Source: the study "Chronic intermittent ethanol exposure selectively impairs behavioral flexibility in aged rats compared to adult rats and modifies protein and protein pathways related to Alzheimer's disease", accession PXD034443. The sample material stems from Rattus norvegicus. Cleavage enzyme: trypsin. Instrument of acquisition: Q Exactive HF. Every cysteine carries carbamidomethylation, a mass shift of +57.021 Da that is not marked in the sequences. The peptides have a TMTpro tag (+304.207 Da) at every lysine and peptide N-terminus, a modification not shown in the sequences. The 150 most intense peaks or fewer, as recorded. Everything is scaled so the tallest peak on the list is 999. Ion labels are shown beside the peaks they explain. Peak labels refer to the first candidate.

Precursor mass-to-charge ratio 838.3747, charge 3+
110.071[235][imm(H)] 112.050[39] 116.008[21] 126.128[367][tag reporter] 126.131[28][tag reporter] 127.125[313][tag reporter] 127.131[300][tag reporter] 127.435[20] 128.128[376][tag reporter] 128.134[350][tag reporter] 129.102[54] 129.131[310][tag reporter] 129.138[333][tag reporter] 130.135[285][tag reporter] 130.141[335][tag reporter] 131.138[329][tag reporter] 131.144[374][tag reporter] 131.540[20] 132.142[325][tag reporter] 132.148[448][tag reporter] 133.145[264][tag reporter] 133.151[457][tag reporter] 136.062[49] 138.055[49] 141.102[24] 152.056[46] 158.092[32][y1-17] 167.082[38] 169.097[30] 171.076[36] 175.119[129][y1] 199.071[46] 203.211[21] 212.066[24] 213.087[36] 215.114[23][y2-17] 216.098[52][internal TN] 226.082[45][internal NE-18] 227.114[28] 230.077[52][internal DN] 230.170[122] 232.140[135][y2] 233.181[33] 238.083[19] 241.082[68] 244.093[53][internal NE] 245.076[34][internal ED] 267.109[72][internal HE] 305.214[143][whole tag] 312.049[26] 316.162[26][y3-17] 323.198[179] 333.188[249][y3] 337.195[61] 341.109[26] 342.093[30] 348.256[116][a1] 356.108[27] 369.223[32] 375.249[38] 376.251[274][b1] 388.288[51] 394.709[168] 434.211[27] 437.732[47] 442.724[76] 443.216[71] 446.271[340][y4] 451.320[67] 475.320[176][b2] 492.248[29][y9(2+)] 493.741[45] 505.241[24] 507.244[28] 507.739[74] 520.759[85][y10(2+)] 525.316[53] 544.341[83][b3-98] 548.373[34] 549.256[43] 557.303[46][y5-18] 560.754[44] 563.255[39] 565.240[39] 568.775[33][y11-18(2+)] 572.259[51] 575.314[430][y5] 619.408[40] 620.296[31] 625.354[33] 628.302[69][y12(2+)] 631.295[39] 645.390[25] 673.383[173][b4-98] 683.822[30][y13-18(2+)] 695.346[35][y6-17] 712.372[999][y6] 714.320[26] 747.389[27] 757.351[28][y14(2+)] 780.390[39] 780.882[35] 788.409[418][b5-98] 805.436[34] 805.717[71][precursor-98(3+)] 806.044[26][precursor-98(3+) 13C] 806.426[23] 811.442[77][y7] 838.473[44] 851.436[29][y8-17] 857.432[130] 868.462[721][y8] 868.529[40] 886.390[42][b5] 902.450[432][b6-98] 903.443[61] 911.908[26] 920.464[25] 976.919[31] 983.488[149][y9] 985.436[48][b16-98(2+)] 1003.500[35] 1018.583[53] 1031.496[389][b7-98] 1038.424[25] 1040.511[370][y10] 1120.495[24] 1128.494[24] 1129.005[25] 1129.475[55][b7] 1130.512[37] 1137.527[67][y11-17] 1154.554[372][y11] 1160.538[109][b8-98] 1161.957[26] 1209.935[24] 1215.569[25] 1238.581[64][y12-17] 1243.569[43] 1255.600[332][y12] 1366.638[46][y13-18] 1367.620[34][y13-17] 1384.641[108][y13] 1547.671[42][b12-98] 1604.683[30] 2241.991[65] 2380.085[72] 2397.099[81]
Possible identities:
1) AVS[Phospho]EDNEETNGDGVHEITGR (very strong)
PTMs: phosphorylation on S3
Formula: C92[13C]7H159N28[15N]2O44P
Calculated monoisotopic mass: 2512.1040 Da
Precursor error: -0.7 ppm
Measured neutral mass: 2512.102 Da